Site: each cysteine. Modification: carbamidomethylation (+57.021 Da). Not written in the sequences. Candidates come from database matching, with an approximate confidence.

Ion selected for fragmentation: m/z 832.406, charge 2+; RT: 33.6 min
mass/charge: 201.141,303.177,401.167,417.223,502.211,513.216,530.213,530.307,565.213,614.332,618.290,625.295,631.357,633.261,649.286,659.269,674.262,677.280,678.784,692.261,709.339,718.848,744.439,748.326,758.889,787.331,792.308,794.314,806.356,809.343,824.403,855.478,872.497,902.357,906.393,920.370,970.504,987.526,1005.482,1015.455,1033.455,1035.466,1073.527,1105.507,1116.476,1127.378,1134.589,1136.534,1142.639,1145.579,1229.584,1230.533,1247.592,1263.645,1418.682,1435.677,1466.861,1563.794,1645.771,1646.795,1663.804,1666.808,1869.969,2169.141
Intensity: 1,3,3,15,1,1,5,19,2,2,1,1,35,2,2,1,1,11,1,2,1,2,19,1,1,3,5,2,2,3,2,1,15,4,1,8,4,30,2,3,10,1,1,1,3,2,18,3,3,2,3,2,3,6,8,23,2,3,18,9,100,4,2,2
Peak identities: y2 (303.177), b4 (401.167), y3 (417.223), b5 (530.213), y4 (530.307), y5-NH3 (614.332), y5 (631.357), a6 (649.286), b6-H2O (659.269), b6 (677.280), y12-H2O++ (709.339), y6 (744.439), b7 (792.308), y7-NH3 (855.478), y7 (872.497), b8-H2O (902.357), b8 (920.370), y8-NH3 (970.504), y8 (987.526), b9-H2O (1015.455), b9 (1033.455), b10-H2O (1116.476), y9 (1134.589), b11-H2O (1229.584), b11 (1247.592), y10 (1263.645), y12-NH3 (1418.682), y12 (1435.677), prec (1663.804)
Potential peptides: {"DIGDEFDQLTLNQR": "near certain, 99%"}
Explained intensity: 80% | Bonds covered: 10 of 13 | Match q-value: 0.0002 | Precursor neutral mass: 1662.797 Da | Termini: one end was not made by the enzyme

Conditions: Sample species: Phytophthora nicotianae. Sample details: material: zoospore flagella membrane fraction; time: zoospore stage; medium: V8 liquid medium, then 2% water agar for 7 days, zoospores released in water; extract: membrane-enriched (Mem-PER), SDS-PAGE gel band in-gel tryptic digest. The digesting enzyme was trypsin. Instrument used: timsTOF Pro.